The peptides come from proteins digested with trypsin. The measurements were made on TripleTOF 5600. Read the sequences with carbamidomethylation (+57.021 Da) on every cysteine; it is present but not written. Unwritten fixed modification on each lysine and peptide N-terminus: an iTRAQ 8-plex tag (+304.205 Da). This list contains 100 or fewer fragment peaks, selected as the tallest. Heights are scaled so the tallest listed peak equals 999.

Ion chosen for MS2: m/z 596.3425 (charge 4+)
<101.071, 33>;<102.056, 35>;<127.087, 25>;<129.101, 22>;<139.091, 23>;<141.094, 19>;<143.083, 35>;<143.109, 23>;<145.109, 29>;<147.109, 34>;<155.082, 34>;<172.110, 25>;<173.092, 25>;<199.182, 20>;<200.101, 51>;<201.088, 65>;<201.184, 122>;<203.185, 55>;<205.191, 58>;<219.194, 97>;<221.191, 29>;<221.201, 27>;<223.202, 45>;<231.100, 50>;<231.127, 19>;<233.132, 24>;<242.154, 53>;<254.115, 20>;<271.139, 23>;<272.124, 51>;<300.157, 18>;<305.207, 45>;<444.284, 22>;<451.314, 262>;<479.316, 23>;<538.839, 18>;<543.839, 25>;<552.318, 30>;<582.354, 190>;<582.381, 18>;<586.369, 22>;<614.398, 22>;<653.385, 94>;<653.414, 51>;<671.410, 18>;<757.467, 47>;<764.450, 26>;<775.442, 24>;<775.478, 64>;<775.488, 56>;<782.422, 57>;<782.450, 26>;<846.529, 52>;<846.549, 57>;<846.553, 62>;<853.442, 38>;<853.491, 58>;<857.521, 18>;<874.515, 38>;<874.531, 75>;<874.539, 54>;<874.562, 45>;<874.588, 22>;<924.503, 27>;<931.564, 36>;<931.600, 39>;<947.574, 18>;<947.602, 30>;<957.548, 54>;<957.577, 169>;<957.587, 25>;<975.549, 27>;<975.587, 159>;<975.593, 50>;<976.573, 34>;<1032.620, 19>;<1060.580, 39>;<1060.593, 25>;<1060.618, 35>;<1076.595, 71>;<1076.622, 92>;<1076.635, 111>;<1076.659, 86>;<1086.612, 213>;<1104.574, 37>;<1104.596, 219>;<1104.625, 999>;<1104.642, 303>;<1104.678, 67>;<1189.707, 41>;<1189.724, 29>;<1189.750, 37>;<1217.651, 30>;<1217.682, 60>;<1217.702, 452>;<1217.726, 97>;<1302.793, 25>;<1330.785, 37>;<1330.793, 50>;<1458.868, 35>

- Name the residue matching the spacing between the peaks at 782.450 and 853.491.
  Spacing 71.041 -> alanine (A), residue mass 71.037.

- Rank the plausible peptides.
  1. RVAGSVTELIQAAEAMK (high)

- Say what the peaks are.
  y1 451.314 | y2 582.354 | y3 653.385 | y4 782.450 | y5 853.491 | y6 924.503 | b5 775.478 | b6 874.539 | b7 975.587 | b8 1104.625 | b9 1217.726 | b10 1330.793 | b11 1458.868 | b3-NH3 614.398 | b4-NH3 671.410 | b5-H2O 757.467 | b6-NH3 857.521 | b7-H2O 957.577 | b8-H2O 1086.612 | a6 846.549 | a8 1076.635 | a9 1189.724 | a10 1302.793 | QAA internal 271.139 | AAE internal 272.124 | immonium Q 101.071 | immonium E 102.056

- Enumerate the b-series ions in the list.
  b5, b6, b7, b8, b9, b10 and b11.

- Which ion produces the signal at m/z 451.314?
  At m/z 451.314: y1, corresponding to the last residue (K), charge 1+.